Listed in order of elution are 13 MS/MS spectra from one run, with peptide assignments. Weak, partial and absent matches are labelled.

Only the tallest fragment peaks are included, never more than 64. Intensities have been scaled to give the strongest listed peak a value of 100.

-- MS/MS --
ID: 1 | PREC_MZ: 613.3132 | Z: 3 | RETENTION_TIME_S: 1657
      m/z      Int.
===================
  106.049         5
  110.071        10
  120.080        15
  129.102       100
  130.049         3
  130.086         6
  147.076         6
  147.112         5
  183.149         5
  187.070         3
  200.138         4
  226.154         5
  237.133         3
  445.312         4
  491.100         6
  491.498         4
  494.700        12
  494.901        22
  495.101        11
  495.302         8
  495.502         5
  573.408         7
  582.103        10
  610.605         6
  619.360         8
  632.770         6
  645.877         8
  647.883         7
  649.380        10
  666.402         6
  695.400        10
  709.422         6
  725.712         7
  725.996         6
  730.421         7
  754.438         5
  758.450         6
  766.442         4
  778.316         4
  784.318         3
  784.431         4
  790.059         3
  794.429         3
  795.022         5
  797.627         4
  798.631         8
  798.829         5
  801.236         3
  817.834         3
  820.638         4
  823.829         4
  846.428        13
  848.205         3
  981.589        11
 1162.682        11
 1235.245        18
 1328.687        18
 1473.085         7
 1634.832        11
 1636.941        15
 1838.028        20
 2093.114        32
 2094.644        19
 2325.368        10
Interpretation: KKMGHLACFAGGMFVLGA (prob. 0.60); alternatively anything else (prob. 0.40)
Peak assignments: 110.071: immonium H, 120.080: immonium F, 129.102: b2^2, 147.076: y2, 695.400: b6, 766.442: b7, 846.428: b16^2

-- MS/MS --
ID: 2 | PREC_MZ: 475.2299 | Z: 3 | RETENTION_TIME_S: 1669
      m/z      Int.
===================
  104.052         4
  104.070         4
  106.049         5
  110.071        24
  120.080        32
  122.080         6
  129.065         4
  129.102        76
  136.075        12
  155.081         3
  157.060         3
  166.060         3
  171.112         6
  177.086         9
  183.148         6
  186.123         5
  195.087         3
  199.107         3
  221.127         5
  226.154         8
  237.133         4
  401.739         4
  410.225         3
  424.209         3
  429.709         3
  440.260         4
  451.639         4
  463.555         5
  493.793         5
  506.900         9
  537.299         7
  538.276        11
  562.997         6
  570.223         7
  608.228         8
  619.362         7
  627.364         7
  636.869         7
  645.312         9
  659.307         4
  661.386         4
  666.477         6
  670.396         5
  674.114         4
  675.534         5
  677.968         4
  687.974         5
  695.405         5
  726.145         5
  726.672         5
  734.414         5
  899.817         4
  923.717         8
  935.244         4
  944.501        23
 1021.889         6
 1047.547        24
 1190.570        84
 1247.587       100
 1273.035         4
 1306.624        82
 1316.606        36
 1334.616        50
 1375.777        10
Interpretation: RPGIYRSNMDGSA (prob. 0.55); alternatively anything else (prob. 0.45)
Peak assignments: 104.052: immonium M, 136.075: immonium Y, 155.081: internal-PG, 171.112: internal-GI, 177.086: y2, 237.133: b2-NH3, 538.276: b9^2, 659.307: b12-NH3^2, 944.501: b8, 1190.570: b10, 1247.587: b11, 1306.624: a12, 1316.606: b12-H2O, 1334.616: b12

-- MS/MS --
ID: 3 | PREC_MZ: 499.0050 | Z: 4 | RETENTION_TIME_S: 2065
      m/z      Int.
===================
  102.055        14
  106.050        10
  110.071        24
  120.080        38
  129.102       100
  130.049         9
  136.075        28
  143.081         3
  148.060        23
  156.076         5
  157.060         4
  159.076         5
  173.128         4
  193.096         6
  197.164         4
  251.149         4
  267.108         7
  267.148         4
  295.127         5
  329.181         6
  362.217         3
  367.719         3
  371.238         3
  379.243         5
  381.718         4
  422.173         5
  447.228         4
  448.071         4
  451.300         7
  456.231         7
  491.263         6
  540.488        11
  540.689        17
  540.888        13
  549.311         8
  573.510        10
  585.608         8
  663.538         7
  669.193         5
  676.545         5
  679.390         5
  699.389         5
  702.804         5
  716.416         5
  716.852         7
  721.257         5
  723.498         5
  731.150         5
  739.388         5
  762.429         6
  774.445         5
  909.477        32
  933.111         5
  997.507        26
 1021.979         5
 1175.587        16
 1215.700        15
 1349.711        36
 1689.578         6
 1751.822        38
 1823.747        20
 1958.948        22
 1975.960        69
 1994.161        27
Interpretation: KLHEYFHEPNKKFFE (prob. 0.90)
Peak assignments: 102.055: immonium E, 110.071: immonium H, 120.080: immonium F, 130.049: y1-H2O, 136.075: immonium Y, 148.060: y1, 295.127: y2, 362.217: b3-NH3, 371.238: internal-NKK, 379.243: b3, 491.263: b4-NH3, 762.429: internal-PNKKFF, 909.477: y7, 1175.587: y9, 1751.822: y13

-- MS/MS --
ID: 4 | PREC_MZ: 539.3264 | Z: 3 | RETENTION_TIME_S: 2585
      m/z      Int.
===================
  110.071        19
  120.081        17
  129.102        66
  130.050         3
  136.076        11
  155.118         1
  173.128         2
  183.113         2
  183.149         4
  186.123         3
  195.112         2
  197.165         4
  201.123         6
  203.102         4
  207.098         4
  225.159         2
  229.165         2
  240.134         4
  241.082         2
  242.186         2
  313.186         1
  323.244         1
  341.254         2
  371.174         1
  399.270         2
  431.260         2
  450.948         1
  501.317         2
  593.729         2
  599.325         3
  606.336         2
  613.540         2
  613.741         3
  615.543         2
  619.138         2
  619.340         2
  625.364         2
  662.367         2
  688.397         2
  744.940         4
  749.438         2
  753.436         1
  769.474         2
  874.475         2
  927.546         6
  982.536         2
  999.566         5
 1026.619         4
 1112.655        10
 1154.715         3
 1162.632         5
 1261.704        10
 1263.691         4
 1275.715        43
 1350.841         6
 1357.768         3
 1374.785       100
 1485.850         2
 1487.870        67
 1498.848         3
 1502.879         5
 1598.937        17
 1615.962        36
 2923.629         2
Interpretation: KLVYILNRDAAARL (prob. 0.90)
Peak assignments: 136.076: immonium Y, 225.159: b2-NH3, 242.186: b2, 323.244: b3-H2O, 341.254: b3, 501.317: y5, 982.536: y9-NH3, 999.566: y9, 1112.655: y10, 1275.715: y11, 1357.768: y12-NH3, 1374.785: y12, 1487.870: y13, 1615.962: precursor

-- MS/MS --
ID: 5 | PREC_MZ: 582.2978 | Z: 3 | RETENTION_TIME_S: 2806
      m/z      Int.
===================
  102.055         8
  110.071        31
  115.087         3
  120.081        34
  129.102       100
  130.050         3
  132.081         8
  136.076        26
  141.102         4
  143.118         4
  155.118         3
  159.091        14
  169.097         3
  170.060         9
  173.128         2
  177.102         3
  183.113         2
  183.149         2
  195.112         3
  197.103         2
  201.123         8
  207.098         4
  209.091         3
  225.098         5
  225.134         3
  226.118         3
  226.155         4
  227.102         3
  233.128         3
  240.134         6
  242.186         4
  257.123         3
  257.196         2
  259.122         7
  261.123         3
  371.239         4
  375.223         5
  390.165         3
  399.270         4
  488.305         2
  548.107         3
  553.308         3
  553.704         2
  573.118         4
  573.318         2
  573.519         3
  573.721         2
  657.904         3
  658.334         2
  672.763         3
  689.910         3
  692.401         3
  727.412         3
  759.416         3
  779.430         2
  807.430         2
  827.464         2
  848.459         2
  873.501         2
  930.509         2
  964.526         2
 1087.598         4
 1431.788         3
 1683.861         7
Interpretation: none found

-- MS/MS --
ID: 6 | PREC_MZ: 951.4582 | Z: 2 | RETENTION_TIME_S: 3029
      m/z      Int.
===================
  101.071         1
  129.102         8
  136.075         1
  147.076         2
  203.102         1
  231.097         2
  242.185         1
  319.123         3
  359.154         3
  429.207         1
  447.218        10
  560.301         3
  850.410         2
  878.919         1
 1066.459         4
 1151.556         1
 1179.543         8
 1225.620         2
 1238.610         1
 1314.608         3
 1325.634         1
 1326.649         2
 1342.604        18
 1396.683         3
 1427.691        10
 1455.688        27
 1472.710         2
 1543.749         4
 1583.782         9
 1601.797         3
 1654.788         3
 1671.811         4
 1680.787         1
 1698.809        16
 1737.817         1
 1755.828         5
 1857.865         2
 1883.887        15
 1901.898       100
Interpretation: none found

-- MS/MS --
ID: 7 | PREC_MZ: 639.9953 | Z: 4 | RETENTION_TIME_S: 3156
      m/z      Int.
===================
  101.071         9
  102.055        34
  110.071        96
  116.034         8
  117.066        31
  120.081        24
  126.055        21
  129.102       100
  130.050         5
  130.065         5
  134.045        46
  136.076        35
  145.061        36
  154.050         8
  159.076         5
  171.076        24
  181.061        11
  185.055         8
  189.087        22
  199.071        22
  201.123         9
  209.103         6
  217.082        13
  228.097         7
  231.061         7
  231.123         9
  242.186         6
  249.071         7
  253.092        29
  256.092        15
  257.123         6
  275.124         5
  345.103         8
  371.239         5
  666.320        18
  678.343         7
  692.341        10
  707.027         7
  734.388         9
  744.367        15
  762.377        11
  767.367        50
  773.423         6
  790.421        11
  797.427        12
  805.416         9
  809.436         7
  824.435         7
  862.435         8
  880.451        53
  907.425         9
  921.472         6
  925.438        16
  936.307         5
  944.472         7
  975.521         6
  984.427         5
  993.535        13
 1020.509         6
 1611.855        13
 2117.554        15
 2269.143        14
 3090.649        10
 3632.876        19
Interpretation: no confident match

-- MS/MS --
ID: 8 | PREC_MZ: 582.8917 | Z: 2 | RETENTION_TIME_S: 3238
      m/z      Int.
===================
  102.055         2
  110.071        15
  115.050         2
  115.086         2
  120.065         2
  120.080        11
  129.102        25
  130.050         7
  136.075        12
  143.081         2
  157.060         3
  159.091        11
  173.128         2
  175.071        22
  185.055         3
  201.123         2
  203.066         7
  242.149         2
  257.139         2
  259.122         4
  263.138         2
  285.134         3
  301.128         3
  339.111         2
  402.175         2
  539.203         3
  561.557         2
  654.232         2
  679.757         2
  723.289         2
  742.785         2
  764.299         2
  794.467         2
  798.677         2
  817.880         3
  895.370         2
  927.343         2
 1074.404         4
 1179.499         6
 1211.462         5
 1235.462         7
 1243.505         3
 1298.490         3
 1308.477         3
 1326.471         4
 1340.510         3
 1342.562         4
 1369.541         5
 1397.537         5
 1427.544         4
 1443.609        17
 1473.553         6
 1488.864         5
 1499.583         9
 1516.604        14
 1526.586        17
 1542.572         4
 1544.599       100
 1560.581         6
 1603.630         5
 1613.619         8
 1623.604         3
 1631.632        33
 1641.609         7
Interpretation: unassigned

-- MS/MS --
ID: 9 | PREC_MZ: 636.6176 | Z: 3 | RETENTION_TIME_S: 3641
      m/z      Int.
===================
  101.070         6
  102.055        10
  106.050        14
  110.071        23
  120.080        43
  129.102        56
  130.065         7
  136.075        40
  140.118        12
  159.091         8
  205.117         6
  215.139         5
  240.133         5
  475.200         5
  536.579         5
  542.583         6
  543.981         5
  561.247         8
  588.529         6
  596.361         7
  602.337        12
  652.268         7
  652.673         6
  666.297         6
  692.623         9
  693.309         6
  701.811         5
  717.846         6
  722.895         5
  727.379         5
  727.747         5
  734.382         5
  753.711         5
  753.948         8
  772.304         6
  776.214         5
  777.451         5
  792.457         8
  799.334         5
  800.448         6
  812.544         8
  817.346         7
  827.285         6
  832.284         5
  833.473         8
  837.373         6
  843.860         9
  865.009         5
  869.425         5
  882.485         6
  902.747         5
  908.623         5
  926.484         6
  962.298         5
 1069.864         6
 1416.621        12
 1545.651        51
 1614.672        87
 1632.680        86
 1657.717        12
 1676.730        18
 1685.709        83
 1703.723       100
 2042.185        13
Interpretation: WDHDYDLSRDLESAVS (prob. 0.90)
Peak assignments: 102.055: immonium E, 106.050: y1, 110.071: immonium H, 136.075: immonium Y, 159.091: immonium W, 205.117: y2, 652.268: b10^2, 832.284: b6, 843.860: b14-NH3^2, 1416.621: b11, 1545.651: b12, 1614.672: b13-H2O, 1632.680: b13, 1685.709: b14-H2O, 1703.723: b14

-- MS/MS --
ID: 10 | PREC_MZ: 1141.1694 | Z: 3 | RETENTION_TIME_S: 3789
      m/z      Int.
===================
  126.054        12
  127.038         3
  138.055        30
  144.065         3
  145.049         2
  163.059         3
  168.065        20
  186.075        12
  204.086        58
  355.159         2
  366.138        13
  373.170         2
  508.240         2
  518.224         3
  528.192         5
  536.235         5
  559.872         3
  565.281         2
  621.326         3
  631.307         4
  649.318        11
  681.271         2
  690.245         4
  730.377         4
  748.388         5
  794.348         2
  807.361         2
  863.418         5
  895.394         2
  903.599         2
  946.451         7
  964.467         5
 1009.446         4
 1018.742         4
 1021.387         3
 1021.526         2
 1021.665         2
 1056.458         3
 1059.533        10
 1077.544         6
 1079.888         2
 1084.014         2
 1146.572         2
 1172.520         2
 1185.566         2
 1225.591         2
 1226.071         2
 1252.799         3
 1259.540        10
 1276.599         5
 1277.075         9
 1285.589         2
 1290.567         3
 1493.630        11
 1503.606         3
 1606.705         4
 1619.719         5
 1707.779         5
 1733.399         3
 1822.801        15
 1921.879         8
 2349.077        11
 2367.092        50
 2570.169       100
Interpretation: unassigned

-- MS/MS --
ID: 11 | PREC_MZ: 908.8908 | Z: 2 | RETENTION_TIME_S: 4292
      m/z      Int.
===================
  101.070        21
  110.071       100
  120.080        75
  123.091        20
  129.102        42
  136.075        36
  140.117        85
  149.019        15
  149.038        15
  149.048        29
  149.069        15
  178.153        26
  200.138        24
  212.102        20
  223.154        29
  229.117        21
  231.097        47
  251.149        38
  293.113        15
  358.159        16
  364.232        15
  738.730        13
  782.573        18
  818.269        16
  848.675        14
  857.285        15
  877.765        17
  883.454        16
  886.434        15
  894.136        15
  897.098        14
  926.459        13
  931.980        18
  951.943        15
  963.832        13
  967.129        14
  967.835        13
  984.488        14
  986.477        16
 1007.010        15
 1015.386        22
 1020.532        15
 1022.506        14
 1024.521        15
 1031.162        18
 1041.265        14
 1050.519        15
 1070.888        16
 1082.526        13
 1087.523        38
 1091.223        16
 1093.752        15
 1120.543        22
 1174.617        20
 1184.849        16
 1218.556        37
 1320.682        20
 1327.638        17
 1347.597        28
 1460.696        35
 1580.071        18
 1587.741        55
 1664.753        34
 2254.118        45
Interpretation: unidentified

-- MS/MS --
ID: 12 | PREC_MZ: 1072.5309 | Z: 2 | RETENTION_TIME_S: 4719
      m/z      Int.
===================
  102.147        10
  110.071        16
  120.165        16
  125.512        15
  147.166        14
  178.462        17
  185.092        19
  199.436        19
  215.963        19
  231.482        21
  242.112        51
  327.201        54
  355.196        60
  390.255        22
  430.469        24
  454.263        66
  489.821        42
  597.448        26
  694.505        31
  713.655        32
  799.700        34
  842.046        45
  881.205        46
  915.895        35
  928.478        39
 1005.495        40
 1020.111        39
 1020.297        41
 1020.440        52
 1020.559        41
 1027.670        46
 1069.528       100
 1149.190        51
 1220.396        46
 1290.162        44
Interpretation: SPGLVDYTLEPLHM[+15.9949]LVESQ (prob. 0.80); alternatively anything else (prob. 0.20)
Peak assignments: 110.071: immonium H, 185.092: b2, 242.112: b3, 327.201: a4, 355.196: b4, 454.263: b5, 928.478: b9-H2O, 1069.528: y9

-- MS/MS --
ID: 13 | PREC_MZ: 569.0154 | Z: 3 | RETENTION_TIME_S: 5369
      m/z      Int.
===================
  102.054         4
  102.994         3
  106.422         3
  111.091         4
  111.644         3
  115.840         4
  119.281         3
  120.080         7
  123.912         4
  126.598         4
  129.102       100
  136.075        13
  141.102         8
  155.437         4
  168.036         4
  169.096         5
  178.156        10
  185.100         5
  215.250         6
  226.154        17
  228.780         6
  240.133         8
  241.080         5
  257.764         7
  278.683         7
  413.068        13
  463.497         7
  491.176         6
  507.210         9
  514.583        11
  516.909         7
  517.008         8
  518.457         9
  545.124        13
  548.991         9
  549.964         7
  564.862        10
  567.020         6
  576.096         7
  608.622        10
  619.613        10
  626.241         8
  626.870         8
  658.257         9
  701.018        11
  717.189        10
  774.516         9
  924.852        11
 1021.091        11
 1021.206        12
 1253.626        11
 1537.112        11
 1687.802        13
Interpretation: no confident match

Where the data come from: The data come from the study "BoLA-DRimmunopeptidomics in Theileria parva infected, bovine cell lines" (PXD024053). In terms of species, the sample is from Bos taurus. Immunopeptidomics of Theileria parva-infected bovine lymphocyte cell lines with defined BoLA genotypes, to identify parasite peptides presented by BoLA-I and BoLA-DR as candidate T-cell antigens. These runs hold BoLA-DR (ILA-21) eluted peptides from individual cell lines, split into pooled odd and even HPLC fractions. Cell lysis, BoLA-I depletion then BoLA-DR immunoaffinity capture (ILA-21), acid elution, RP-HPLC fractionation with odd/even pooling; nanoLC-MS/MS on PepMap C18, HCD top20 on Orbitrap Fusion Lumos or Q Exactive HF-X. Undigested sample; no protease applied.